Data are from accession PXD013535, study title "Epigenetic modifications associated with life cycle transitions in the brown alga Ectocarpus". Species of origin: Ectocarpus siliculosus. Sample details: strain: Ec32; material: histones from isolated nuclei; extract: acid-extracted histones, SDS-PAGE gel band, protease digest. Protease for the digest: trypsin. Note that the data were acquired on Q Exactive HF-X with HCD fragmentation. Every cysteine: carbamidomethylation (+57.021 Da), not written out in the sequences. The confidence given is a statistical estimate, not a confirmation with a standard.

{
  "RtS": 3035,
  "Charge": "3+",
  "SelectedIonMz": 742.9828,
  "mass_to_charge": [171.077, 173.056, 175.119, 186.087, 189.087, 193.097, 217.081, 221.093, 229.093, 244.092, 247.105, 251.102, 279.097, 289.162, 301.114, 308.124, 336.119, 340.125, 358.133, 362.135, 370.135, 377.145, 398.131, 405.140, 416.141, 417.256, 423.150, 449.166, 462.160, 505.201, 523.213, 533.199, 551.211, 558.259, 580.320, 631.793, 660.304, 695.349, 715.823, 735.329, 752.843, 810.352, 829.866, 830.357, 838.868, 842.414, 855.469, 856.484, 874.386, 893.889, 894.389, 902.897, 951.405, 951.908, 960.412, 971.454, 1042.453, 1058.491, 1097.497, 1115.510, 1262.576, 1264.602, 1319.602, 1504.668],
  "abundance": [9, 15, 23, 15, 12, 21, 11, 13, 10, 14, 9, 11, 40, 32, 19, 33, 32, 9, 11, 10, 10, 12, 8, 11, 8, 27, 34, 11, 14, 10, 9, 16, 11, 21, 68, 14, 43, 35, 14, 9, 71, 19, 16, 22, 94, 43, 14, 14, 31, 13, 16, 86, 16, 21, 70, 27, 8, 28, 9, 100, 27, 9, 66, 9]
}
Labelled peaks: 175.119: y1, 289.162: y2, 417.256: y3, 580.320: y4, 695.349: y5, 842.414: y6, 971.454: y7, 1058.491: y8, 1115.510: y9, 558.259: y9^2+, 1262.576: y10, 631.793: y10^2+, 1319.602: y11, 660.304: y11^2+, 1504.668: y13, 752.843: y13^2+, 810.352: y14^2+, 838.868: y15^2+, 874.386: y16^2+, 902.897: y17^2+, 960.412: y18^2+, 308.124: b3, 423.150: b4, 551.211: b6, 1097.497: y9-H2O, 715.823: y12-NH3^2+, 829.866: y15-H2O^2+, 830.357: y15-NH3^2+, 893.889: y17-H2O^2+, 894.389: y17-NH3^2+, 951.405: y18-H2O^2+, 405.140: b4-H2O, 462.160: b5-H2O, 533.199: b6-H2O, 523.213: a6, 173.056: int(N(deam)G), 186.087: int(GQ), 189.087: int(SE-CO), 193.097: int(GY-CO), 217.081: int(SE), 221.093: int(GY), 244.092: int(N(deam)GA), 251.102: int(YN(deam)-CO), 279.097: int(YN(deam)), 301.114: int(DGQ), 336.119: int(GYN(deam)), 358.133: int(GDGQ), 951.908: y18-H2O^2+ isotope
Ranked matches: {"SGYN(deam)GAGDGQGFGSEFDYKNR": "confident, 99%"}
Mods: deamidation on N4
Chemical formula: C95H131N27O36
Theoretical neutral mass: 2225.9250 Da
Intensity explained: 90%
Bonds covered: 17 of 20
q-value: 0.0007
Neutral mass: 2225.927 Da
Order not shown by the fragments: S1-Y3, G9-Q10